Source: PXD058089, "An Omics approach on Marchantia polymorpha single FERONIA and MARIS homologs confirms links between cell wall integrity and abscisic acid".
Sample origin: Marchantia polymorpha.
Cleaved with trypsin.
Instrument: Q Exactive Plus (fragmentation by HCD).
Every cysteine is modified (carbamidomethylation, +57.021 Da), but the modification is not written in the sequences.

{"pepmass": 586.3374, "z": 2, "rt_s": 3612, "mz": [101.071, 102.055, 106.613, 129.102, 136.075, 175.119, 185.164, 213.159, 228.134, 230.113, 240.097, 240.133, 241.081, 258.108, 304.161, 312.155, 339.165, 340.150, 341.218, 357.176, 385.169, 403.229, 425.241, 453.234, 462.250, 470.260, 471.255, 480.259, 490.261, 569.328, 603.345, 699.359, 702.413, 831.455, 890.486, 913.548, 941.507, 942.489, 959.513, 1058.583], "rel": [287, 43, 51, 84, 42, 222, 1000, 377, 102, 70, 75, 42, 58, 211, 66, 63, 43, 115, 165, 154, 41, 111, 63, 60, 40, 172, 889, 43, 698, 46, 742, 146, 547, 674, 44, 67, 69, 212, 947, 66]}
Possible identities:
1. LVQEVISVER	99%
Modifications: none
Mass error: -0.5 ppm
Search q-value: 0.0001
Source protein: Uncharacterized protein (AXG93_1865s1270, A0A176WGR3)
Location: 806-815
Observed mass: 1170.660 Da
Residues the ladder does not order: none
Fragment matches: 101.071 is immonium Q, 102.055 is immonium E, 175.119 is y1, 185.164 is a2, 213.159 is b2, 228.134 is int. VQ, 230.113 is int. QE-CO, 240.097 is int. QE-H2O, 258.108 is int. QE, 304.161 is y2, 339.165 is int. VQE-H2O, 341.218 is b3, 357.176 is int. VQE, 403.229 is y3, 453.234 is b4-NH3, 470.260 is b4, 471.255 is y8-H2O^2, 480.259 is y8^2, 490.261 is y4, 569.328 is b5, 603.345 is y5, 702.413 is y6, 831.455 is y7, 941.507 is y8-H2O, 942.489 is y8-NH3, 959.513 is y8, 1058.583 is y9